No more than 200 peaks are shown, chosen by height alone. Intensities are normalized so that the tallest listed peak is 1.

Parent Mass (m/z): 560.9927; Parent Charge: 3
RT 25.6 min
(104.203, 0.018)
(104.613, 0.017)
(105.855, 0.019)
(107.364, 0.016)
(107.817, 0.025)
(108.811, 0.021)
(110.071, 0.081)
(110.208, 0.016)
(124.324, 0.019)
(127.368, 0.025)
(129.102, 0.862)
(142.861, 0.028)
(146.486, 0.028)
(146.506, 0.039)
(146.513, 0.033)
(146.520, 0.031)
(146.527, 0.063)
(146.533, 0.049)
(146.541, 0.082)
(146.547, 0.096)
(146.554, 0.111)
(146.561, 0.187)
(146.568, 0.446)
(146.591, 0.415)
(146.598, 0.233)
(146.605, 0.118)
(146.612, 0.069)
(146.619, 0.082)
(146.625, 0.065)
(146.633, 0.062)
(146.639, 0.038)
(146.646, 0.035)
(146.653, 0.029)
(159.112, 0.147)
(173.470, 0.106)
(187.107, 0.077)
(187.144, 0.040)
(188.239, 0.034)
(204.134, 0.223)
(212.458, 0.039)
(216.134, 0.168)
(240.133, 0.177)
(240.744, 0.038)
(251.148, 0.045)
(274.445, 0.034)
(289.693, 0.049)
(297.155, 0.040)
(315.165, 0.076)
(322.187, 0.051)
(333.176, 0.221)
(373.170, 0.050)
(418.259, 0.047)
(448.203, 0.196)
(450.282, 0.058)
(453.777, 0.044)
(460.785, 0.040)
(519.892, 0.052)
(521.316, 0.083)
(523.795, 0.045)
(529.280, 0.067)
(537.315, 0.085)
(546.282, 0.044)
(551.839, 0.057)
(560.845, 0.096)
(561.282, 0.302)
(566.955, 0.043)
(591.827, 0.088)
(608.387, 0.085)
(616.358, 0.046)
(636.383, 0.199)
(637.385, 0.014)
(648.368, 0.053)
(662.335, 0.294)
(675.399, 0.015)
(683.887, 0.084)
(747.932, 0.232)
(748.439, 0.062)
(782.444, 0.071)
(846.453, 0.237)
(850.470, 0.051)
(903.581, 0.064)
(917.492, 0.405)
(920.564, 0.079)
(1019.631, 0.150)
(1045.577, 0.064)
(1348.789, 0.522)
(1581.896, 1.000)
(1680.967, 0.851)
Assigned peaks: [(204.134, "y2 +KG"), (333.176, "y3 +E"), (448.203, "y4 +D"), (662.335, "y6 +TI"), (846.453, "y8 +AL"), (917.492, "y9 +A"), (1045.577, "y10 +K"), (591.827, "y11^2 +H"), (648.368, "y12^2 +L"), (683.887, "y13^2 +A"), (747.932, "y14^2 +K"), (1581.896, "y15 +S"), (187.107, "b2 +VS"), (636.383, "b6"), (418.259, "b8^2 +KA"), (453.777, "b9^2 +A"), (1019.631, "b10 +L"), (1348.789, "b13 +TID"), (315.165, "y3-H2O"), (782.444, "y15-H2O^2"), (551.839, "b11-H2O^2"), (608.387, "b12-H2O^2"), (159.112, "a2"), (1680.967, "prec"), (216.134, "int(SK)"), (251.148, "int(LH)"), (322.187, "int(ALH)"), (373.170, "int(DEK)"), (450.282, "int(KALH)"), (110.071, "immonium H"), (637.385, "b6 13C"), (748.439, "y14^2 13C")]
Best match: VSKALHKAALTIDEKG (0.99)
Mods: none; Molecular formula: C74H129N21O23; Theoretical neutral mass: 1679.9570 Da; Mass error: -0.4 ppm; Backbone bonds with an ion: 13 of 15; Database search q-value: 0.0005; Protein match: Alpha-1-antiproteinase (SERPINA1, P34955); Protein positions: 351-366; Species: Bos taurus; Precursor neutral mass: 1679.956 Da; Order not shown by the fragments: T11-I12, K15-G16

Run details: Species of origin: Homo sapiens. Sample details: material: B lymphoblastoid cells (EBV-transformed), HLA-DQ8 immunopurified peptides; extract: anti-HLA-DQ immunoaffinity, acid elution. Digestion enzyme: none used. Measured on Orbitrap Fusion.